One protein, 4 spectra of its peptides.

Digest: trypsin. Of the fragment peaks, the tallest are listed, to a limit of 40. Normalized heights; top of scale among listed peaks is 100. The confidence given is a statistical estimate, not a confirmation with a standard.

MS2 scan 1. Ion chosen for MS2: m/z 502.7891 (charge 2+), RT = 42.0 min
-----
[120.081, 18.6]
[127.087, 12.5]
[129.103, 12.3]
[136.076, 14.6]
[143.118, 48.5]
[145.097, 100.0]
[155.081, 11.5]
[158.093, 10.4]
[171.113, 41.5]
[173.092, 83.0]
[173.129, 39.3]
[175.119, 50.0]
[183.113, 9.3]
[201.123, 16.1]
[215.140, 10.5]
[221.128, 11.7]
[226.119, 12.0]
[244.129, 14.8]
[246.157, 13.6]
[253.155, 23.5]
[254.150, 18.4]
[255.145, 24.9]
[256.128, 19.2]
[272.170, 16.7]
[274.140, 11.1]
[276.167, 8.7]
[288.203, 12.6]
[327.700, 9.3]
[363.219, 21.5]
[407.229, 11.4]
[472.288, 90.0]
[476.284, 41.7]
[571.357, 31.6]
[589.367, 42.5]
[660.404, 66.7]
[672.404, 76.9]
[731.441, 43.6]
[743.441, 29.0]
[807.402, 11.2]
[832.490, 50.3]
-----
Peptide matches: {"TATAALSTLR": "99%"}
Fragment ions: y1 (175.12) | y2 (288.20) | y4 (476.28) | y5 (589.37) | y6 (660.40) | y7 (731.44) | y8 (832.49) | b2 (173.09) | b3 (274.14) | y1-NH3 (158.09) | y5-H2O (571.36) | b2-H2O (155.08) | b3-H2O (256.13) | a2 (145.10) | int(LS-CO) (173.13) | int(LS-H2O) (183.11) | int(LS) (201.12) | int(TL) (215.14) | int(ATA-H2O) (226.12) | int(ATA) (244.13)

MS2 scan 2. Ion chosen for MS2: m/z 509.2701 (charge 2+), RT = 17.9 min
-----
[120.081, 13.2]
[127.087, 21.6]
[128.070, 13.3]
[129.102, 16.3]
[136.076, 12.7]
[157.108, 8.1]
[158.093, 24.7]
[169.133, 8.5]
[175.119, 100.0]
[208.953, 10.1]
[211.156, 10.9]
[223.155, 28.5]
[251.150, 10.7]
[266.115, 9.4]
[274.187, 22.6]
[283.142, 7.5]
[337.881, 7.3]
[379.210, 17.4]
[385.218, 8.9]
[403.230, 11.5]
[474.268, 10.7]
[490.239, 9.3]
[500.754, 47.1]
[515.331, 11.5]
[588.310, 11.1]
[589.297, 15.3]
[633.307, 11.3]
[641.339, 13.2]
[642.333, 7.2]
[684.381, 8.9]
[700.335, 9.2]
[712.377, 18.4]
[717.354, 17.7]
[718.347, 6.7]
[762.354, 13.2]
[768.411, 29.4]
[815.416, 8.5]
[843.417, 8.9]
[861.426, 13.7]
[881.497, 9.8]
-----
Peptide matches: {"RVEAANAMR": "90%"}
Fragment ions: y1 (175.12) | y6 (633.31) | y7 (762.35) | y8 (861.43) | b3 (385.22) | b6 (641.34) | b7 (712.38) | b8 (843.42) | y1-H2O (157.11) | y1-NH3 (158.09) | a7 (684.38) | a8 (815.42) | parent-NH3 2+ (500.75)

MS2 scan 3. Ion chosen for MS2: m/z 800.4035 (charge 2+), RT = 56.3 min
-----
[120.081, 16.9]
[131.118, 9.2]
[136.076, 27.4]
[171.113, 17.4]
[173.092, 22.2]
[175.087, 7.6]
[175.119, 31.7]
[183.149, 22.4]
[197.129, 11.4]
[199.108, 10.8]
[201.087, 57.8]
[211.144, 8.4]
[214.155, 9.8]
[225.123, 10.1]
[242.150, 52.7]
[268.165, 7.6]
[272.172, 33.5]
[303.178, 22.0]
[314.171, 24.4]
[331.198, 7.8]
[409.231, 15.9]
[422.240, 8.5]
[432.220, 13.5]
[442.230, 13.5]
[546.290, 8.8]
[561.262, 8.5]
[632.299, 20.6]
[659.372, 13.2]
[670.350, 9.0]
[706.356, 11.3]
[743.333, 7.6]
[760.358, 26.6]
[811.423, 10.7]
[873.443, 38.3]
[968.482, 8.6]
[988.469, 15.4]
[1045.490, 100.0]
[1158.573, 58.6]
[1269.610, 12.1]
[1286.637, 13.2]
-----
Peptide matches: {"AEIQLGDIQAEEQR": "99%"}
Fragment ions: y1 (175.12) | y2 (303.18) | y3 (432.22) | y4 (561.26) | y5 (632.30) | y6 (760.36) | y7 (873.44) | y8 (988.47) | y9 (1045.49) | y10 (1158.57) | y11 (1286.64) | b2 (201.09) | b3 (314.17) | b4 (442.23) | y6-NH3 (743.33) | y11-NH3 (1269.61) | a2 (173.09) | int(LG) (171.11) | int(IQ-CO) (214.16) | int(IQ) (242.15)

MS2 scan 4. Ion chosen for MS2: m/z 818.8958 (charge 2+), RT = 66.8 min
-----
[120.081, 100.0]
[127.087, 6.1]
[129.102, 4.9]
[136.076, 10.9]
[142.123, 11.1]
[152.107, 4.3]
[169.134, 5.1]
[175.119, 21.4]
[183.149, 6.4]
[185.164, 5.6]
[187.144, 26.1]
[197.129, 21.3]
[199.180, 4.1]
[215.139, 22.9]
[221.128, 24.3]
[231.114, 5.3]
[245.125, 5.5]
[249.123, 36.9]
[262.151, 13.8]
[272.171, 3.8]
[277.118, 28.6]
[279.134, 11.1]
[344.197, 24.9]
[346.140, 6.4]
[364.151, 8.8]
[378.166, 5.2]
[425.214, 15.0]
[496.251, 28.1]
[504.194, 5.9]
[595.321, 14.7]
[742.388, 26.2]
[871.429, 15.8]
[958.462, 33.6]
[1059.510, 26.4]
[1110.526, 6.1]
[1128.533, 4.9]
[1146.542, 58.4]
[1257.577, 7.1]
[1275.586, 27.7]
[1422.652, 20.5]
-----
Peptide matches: {"LTFESTSEFVAYSR": "99%"}
Fragment ions: y1 (175.12) | y2 (262.15) | y3 (425.21) | y4 (496.25) | y5 (595.32) | y6 (742.39) | y7 (871.43) | y8 (958.46) | y9 (1059.51) | y10 (1146.54) | y11 (1275.59) | y12 (1422.65) | b2 (215.14) | y2-NH3 (245.13) | y10-H2O (1128.53) | y11-H2O (1257.58) | b2-H2O (197.13) | b3-H2O (344.20) | a2 (187.14) | int(TF-CO) (221.13) | int(TF-H2O) (231.11) | int(TF) (249.12) | int(FE) (277.12) | int(FES-H2O) (346.14) | int(FES) (364.15) | int(TFE) (378.17) | F immonium (120.08) | Y immonium (136.08)

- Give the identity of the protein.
  VWFA domain-containing protein (PTSG_11020, F2USG6, Salpingoeca rosetta).

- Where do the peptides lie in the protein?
  LTFESTSEFVAYSR (25-38), TATAALSTLR (127-136), AEIQLGDIQAEEQR (283-296), RVEAANAMR (438-446).

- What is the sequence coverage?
  Of the 552 residues in the protein, the peptides cover 47, or 9%.